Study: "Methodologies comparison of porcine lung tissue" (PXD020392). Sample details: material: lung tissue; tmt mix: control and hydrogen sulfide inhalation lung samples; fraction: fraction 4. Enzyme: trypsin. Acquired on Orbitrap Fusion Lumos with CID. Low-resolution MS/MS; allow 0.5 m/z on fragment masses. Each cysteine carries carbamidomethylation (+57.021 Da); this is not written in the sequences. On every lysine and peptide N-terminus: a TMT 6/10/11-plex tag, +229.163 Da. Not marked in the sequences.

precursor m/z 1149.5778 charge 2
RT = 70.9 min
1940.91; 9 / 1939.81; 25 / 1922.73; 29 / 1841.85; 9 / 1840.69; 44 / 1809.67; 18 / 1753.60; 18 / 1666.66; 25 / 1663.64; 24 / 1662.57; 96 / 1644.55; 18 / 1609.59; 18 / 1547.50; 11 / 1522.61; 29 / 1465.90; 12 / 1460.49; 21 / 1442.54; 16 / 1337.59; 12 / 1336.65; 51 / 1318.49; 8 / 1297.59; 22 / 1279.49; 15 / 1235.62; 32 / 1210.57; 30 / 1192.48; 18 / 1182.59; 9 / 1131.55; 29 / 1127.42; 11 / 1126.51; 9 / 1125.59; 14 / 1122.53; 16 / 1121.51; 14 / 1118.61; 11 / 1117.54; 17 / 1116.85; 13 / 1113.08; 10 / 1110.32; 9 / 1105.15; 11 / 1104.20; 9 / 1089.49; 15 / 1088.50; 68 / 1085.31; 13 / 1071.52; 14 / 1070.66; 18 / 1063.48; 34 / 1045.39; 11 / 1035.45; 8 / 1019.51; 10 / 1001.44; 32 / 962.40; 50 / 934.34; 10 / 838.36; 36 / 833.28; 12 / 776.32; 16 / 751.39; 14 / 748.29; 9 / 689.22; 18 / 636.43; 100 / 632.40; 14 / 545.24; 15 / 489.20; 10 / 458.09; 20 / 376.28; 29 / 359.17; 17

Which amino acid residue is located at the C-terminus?
Lysine (K).

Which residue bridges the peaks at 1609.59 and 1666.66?
The separation is 57.07, consistent with glycine (G) at residue mass 57.02.

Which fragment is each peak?
| m/z | ion |
|---|---|
| 376.28 | y1 +K |
| 489.20 | y2 +L |
| 636.43 | y3 +F |
| 751.39 | y4 +D |
| 838.36 | y5 +S |
| 1001.44 | y6 +Y |
| 1088.50 | y7 +S |
| 1235.62 | y8 +F |
| 1336.65 | y9 +T |
| 1522.61 | y11 +GE |
| 1609.59 | y12 +S |
| 1666.66 | y13 +G |
| 1753.60 | y14 +S |
| 1840.69 | y15 +S |
| 1939.81 | y16 +V |
| 359.17 | b1 +E |
| 458.09 | b2 +V |
| 545.24 | b3 +S |
| 632.40 | b4 +S |
| 689.22 | b5 +G |
| 776.32 | b6 +S |
| 833.28 | b7 +G |
| 962.40 | b8 +E |
| 1063.48 | b9 +T |
| 1210.57 | b10 +F |
| 1297.59 | b11 +S |
| 1460.49 | b12 +Y |
| 1547.50 | b13 +S |
| 1662.57 | b14 +D |
| 1809.67 | b15 +F |
| 1922.73 | b16 +L |
| 1318.49 | y9-H2O |
| 1045.39 | b9-H2O |
| 1192.48 | b10-H2O |
| 1279.49 | b11-H2O |
| 1442.54 | b12-H2O |
| 1644.55 | b14-H2O |
| 748.29 | a6 |
| 934.34 | a8 |
| 1089.49 | y7 iso1 |
| 1337.59 | y9 iso1 |
| 1663.64 | b14 iso1 |
| 1841.85 | y15 iso1 |
| 1940.91 | y16 iso1 |

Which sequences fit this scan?
EVSSGSGETFSYSDFLK
Assignment confidence: 0.99

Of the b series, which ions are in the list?
b1, b2, b3, b4, b5, b6, b7, b8, b9, b10, b11, b12, b13, b14, b15 and b16.

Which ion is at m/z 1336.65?
m/z 1336.65 is labelled y9, which refers to the last 9 residues (TFSYSDFLK), charge 1+.

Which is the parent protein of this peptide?
Allograft inflammatory factor 1 (Q9GK83), residues 82 to 98; number of other genes with the same peptide: 1.